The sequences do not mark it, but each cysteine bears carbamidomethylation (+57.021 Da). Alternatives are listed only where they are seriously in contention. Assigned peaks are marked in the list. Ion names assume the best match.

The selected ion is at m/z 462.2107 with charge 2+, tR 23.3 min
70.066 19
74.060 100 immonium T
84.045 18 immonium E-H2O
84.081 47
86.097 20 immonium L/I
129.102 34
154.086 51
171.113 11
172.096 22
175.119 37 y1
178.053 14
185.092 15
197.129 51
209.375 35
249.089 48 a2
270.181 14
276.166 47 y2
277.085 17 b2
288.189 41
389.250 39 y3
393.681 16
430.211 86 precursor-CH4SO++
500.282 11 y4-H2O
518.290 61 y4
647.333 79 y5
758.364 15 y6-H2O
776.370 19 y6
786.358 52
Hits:
#1 M[Oxidation]EEELTR, 0.99
Modifications: oxidation on M1
Chemical formula: C36H62N10O16S
Precursor mass error: +0.3 ppm
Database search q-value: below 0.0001
Protein: Chaperone protein ClpB (clpB, A0A9R0P8C6)
Position in protein: 567-573

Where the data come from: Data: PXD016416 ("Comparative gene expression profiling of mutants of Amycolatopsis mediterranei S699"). The sample was prepared from Amycolatopsis mediterranei S699. Sample conditions: material: cells. The protease here was trypsin. Acquisition instrument: Q Exactive.